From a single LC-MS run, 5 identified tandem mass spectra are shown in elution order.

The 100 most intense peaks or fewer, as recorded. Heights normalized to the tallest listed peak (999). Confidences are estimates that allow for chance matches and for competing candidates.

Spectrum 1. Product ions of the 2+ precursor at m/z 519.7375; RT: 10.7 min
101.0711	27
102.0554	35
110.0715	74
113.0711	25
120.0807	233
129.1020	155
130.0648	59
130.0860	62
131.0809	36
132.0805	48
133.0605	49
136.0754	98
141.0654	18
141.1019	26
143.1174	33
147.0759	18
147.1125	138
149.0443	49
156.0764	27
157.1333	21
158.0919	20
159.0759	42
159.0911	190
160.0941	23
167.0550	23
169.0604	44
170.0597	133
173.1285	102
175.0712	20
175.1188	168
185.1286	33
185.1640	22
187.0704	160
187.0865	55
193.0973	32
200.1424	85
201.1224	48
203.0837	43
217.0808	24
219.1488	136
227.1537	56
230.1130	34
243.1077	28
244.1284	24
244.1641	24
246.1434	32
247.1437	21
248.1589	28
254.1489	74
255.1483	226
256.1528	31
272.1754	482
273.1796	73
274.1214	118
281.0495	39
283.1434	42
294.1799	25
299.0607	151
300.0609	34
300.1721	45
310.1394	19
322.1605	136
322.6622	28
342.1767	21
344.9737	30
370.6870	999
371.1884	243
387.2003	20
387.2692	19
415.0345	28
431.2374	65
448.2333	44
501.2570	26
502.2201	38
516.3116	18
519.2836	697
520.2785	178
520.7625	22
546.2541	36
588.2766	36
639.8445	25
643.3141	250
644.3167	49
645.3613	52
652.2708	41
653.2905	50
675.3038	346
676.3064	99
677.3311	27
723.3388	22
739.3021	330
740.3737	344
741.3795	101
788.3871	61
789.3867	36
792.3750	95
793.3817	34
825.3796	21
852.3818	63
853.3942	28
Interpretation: WISSQM[+15.9949]DR, 0.99
PTMs: oxidation on M6 | Measured neutral mass: 1037.460 Da
Fragment assignments: 101.0711 is imm Q | 158.0919 is y1-NH3 | 159.0911 is imm W | 160.0941 is imm W isotope | 175.1188 is y1 | 272.1754 is a2 | 273.1796 is a2 isotope | 274.1214 is y4-H2O++ | 300.1721 is b2 | 387.2003 is b3 | 588.2766 is y5-CH4SO | 652.2708 is y5 | 675.3038 is y6-CH4SO | 676.3064 is y6-CH4SO isotope | 739.3021 is y6 | 788.3871 is y7-CH4SO | 789.3867 is y7-CH4SO isotope | 852.3818 is y7

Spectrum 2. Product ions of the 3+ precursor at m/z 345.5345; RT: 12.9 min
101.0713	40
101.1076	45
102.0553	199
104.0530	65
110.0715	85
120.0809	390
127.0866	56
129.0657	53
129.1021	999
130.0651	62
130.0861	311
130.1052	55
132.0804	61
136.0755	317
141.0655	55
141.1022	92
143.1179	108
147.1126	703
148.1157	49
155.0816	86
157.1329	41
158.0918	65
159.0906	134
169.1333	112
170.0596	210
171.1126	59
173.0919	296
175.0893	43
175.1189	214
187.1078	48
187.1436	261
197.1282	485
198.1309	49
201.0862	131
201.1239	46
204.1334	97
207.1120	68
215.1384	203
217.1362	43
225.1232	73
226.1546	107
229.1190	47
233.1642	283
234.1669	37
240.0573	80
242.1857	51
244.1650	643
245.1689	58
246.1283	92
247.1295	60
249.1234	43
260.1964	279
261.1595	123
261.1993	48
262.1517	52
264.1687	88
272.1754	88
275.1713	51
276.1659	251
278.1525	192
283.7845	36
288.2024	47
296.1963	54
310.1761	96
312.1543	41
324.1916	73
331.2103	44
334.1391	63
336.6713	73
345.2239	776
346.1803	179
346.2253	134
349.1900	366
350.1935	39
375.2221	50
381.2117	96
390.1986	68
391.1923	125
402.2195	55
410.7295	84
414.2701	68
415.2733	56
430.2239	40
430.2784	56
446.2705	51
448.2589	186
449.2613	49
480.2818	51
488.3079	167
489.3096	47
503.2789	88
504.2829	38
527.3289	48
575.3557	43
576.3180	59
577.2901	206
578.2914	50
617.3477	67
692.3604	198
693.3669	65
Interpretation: TIKPDVAYK, 0.99
PTMs: none | Measured neutral mass: 1033.582 Da
Fragment assignments: 101.1076 is imm K | 129.1021 is y1-H2O | 130.0861 is y1-NH3 | 130.1052 is y1-H2O isotope | 136.0755 is imm Y | 147.1126 is y1 | 148.1157 is y1 isotope | 187.1436 is a2 | 197.1282 is b2-H2O | 198.1309 is b2-H2O isotope | 215.1384 is b2 | 310.1761 is y2 | 312.1543 is int. PDV | 381.2117 is y3 | 402.2195 is y7-NH3++ | 410.7295 is y7++ | 480.2818 is y4 | 692.3604 is y6 | 693.3669 is y6 isotope

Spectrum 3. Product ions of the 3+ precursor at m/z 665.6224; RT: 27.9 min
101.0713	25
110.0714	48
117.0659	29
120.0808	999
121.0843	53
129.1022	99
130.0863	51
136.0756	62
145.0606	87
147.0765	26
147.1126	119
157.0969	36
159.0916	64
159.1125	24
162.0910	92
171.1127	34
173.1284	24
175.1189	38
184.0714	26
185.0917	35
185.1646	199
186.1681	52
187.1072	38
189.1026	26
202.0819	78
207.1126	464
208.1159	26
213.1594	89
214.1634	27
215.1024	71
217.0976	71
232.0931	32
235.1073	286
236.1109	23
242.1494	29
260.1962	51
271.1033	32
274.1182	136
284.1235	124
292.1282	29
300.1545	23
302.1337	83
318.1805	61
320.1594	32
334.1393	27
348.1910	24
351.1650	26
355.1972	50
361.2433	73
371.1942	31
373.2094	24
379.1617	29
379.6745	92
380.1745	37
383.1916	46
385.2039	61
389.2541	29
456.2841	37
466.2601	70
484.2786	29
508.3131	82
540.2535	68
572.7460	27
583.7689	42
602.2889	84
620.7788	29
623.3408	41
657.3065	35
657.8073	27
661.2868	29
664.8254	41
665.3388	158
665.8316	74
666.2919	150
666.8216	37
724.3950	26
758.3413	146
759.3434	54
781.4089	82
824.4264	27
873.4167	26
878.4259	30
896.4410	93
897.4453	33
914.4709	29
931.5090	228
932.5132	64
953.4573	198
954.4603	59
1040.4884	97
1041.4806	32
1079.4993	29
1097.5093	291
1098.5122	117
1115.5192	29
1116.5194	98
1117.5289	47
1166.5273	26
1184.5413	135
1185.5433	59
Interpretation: SNFDSWPSGSATPGNEEGR, 0.90
PTMs: none | Measured neutral mass: 1993.845 Da
Fragment assignments: 120.0808 is imm F | 121.0843 is imm F isotope | 159.0916 is imm W | 175.1189 is y1 | 184.0714 is b2-H2O | 202.0819 is b2 | 232.0931 is int. SGS | 379.6745 is y7++ | 380.1745 is y7++ isotope | 572.7460 is y12-NH3++ | 620.7788 is y13-H2O++ | 661.2868 is y6 | 758.3413 is y7 | 759.3434 is y7 isotope

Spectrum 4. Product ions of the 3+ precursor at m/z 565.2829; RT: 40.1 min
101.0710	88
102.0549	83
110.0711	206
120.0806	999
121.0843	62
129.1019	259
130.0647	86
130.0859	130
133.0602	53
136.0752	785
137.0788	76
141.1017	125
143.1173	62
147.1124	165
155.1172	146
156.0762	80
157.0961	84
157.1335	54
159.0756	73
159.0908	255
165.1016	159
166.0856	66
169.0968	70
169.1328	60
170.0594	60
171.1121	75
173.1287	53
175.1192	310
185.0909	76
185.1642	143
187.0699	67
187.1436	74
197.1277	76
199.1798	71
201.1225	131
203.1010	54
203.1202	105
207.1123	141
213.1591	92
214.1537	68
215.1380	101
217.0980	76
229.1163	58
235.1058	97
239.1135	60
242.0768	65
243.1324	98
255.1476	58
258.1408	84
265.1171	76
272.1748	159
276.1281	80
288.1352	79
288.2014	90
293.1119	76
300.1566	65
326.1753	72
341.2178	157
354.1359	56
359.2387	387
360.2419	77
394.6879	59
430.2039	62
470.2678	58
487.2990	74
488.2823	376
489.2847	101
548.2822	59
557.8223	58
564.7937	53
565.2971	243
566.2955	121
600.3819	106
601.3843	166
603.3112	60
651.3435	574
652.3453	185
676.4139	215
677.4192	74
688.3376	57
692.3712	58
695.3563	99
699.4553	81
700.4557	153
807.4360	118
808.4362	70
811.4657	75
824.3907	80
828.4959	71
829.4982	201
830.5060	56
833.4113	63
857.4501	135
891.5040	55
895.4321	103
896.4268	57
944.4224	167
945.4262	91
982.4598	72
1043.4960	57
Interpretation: LWTHDYAGVYEAIR, 0.98
PTMs: none | Measured neutral mass: 1692.827 Da
Fragment assignments: 102.0549 is imm E | 110.0711 is imm H | 136.0752 is imm Y | 137.0788 is imm Y isotope | 159.0908 is imm W | 175.1192 is y1 | 272.1748 is a2 | 288.2014 is y2 | 326.1753 is y5++ | 359.2387 is y3 | 360.2419 is y3 isotope | 470.2678 is y4-H2O | 488.2823 is y4 | 489.2847 is y4 isotope | 651.3435 is y5 | 652.3453 is y5 isotope | 807.4360 is y7 | 808.4362 is y7 isotope | 944.4224 is b8 | 945.4262 is b8 isotope | 1043.4960 is b9
Likely interfering peptide: ADIEVLQAIR, 2+, precursor 564.32. Ions: 187.0699 is b2 | 300.1566 is b3 | 487.2990 is y4 | 600.3819 is y5 | 828.4959 is y7

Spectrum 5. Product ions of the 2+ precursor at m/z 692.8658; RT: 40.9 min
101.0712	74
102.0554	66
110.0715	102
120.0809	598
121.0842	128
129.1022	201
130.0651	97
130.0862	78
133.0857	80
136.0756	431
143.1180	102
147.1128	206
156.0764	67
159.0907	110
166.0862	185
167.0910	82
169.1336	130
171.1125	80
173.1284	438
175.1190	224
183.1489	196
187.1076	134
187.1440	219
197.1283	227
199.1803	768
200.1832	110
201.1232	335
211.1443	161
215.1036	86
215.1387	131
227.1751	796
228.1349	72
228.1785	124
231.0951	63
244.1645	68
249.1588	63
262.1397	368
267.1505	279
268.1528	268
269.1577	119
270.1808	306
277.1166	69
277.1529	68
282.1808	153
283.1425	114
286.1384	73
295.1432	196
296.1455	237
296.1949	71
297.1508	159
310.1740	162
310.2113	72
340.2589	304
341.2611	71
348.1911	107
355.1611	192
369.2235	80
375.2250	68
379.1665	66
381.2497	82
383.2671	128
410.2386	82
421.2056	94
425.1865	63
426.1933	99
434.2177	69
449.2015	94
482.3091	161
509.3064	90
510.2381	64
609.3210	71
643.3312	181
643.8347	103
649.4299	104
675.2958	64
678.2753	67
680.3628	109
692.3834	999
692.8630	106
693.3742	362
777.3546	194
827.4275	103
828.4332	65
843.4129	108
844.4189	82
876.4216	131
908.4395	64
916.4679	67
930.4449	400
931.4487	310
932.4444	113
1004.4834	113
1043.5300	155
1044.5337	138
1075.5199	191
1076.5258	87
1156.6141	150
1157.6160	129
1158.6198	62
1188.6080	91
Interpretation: VPLAQVVEDC[+57.0215]VR, 0.90
PTMs: carbamidomethylation on C10 | Measured neutral mass: 1383.717 Da
Fragment assignments: 101.0712 is imm Q | 102.0554 is imm E | 169.1336 is a2 | 175.1190 is y1 | 197.1283 is b2 | 310.2113 is b3 | 381.2497 is b4 | 434.2177 is y3 | 509.3064 is b5 | 643.3312 is y11++ | 643.8347 is y11++ isotope | 692.8630 is precursor++ | 777.3546 is y6 | 876.4216 is y7 | 1004.4834 is y8 | 1075.5199 is y9 | 1076.5258 is y9 isotope | 1188.6080 is y10

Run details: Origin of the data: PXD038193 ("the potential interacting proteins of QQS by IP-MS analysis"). Species: Arabidopsis thaliana. Sample conditions: material: anthers; time: flower stage 12-15; genotype: wild type; extract: anti-FLAG immunoprecipitation. Peptides were generated by digestion with trypsin. Setup: LTQ, HCD.